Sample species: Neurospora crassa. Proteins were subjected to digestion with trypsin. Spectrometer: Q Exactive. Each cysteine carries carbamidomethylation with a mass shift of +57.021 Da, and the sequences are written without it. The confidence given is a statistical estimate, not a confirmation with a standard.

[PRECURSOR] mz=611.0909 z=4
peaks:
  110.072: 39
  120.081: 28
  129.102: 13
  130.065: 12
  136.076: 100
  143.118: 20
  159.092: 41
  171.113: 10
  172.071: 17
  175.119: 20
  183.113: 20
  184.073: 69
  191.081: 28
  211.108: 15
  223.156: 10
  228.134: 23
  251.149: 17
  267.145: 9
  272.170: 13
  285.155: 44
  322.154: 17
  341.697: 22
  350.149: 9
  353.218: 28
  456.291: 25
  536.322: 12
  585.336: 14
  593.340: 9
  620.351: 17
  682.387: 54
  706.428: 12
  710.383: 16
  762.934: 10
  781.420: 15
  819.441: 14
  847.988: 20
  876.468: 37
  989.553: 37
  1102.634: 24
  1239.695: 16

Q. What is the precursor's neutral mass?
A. 2440.334 Da. Working: subtract the proton mass 1.00728 from the m/z, then multiply by 4.

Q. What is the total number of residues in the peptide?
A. Length: 22 residues.

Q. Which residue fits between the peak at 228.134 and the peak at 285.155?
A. Observed difference: 57.021. Matching residue: glycine (G). Residue mass: 57.021.

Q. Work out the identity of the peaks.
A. 175.119 y1 | 272.170 y2 | 456.291 y4 | 585.336 y5 | 682.387 y6 | 341.697 y6²⁺ | 819.441 y7 | 876.468 y8 | 989.553 y9 | 1102.634 y10 | 1239.695 y11 | 620.351 y11²⁺ | 762.934 y14²⁺ | 847.988 y16²⁺ | 228.134 b2 | 285.155 b3 | 211.108 b2-NH3 | 267.145 b3-H2O | 143.118 internal GL-CO | 171.113 internal GL | 172.071 internal NG | 223.156 internal LH-CO | 251.149 internal LH | 322.154 internal YW-CO | 350.149 internal YW | 110.072 imm. H | 136.076 imm. Y | 159.092 imm. W

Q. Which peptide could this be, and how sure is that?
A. {"LNGLYWGLTALHLLGHPEALPR": 0.99}

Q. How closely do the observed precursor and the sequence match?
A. Against the calculated m/z of 611.0918, the error is -1.4 ppm.

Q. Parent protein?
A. Geranylgeranyl transferase type-2 subunit beta (NCU07509, Q7SG33), residues 65 to 86.

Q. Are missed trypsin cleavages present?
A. None present.